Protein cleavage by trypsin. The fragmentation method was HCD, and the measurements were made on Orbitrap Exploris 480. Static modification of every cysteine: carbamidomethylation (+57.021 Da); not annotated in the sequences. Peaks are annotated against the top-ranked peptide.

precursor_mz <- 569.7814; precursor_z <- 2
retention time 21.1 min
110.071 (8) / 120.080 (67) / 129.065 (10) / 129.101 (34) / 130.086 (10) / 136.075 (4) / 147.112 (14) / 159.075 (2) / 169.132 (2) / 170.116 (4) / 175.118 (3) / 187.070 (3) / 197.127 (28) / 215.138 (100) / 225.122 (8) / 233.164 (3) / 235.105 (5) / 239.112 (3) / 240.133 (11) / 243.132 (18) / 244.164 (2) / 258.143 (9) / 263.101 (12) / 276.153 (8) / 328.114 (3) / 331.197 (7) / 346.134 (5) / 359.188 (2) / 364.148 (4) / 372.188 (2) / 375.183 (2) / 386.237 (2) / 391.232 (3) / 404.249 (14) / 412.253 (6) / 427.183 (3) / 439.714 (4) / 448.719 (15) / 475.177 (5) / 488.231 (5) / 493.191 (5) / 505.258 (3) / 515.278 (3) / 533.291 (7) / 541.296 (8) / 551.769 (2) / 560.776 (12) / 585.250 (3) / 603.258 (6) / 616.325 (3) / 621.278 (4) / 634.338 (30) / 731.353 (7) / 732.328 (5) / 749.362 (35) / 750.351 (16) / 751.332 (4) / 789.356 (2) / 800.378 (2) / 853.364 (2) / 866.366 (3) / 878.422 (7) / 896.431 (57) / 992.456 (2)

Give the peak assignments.
147.112 -> y1 +K; 276.153 -> y2 +E; 404.249 -> y3 +K; 533.291 -> y4 +E; 634.338 -> y5 +T; 749.362 -> y6 +D; 375.183 -> y6++; 896.431 -> y7 +F; 448.719 -> y7++; 505.258 -> y8++ +I; 243.132 -> b2 +EI; 992.456 -> b8; 129.101 -> y1-H2O; 130.086 -> y1-NH3; 258.143 -> y2-H2O; 386.237 -> y3-H2O; 515.278 -> y4-H2O; 616.325 -> y5-H2O; 731.353 -> y6-H2O; 732.328 -> y6-NH3; 878.422 -> y7-H2O; 439.714 -> y7-H2O++; 225.122 -> b2-H2O; 372.188 -> b3-H2O; 215.138 -> a2; 560.776 -> p-H2O++; 235.105 -> internal-FD-CO; 263.101 -> internal-FD; 359.188 -> internal-TEK; 364.148 -> internal-FDT; 488.231 -> internal-TEKE; 493.191 -> internal-FDTE; 120.080 -> imm(F)

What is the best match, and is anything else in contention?
EIFDTEKEK 99%